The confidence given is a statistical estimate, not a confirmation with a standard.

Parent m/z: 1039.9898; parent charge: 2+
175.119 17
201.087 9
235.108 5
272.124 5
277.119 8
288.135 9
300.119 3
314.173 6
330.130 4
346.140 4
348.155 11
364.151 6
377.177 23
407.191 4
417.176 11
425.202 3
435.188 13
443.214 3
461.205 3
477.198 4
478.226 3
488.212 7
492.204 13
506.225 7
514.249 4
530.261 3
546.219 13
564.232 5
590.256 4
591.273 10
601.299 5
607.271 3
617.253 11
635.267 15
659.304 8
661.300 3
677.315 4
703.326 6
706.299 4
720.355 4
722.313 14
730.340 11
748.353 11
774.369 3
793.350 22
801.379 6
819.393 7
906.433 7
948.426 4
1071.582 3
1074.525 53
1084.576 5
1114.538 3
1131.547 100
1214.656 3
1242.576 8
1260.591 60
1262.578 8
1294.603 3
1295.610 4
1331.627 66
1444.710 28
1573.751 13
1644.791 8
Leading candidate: ASFEAELAEGPALAMVDSDR
Probability correct: 0.99
Other candidates: none close
Formula: C88H139N23O33S | Calculated mass: 2077.9626 Da | Explained intensity: 85% | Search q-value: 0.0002 | From protein: Isocitrate dehydrogenase [NADP] (icd, Q0RKL6) | Residues: 315-334 | Observed mass: 2077.965 Da | Stretches of unproven order: A1-E4, P11-A12, S18-D19
Ions assigned: 1131.547: y11; 1331.627: y13; 1260.591: y12; 1074.525: y10; 1444.710: y14; 377.177: y3; 793.350: y7; 175.119: y1; 635.267: b6; 722.313: y6; 435.188: b4; 1573.751: y15; 492.204: y4; 730.340: b7-18; 348.155: internal-FEA; 617.253: b6-18; 748.353: b7; 417.176: b4-18; 591.273: y5; 201.087: internal-EA; 288.135: b3-18; 277.119: internal-FE; 1644.791: y16; 1242.576: y12-18; 819.393: b8; 506.225: b5; 906.433: y8; 488.212: b5-18; 801.379: b8-18; 364.151: internal-SFE; 314.173: internal-AEL; 235.108: internal-SF; 330.130: internal-EAE; 346.140: internal-MVD; 948.426: b9; 407.191: a4; 720.355: a7; 477.198: internal-FEAE; 443.214: internal-EAEL; 607.271: a6

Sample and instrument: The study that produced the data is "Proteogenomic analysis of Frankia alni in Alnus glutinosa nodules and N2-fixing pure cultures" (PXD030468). Species of origin: Frankia alni. Conditions of this sample: strain: ACN14a. Digestion of the proteins employed trypsin. Data were collected on Q Exactive HF.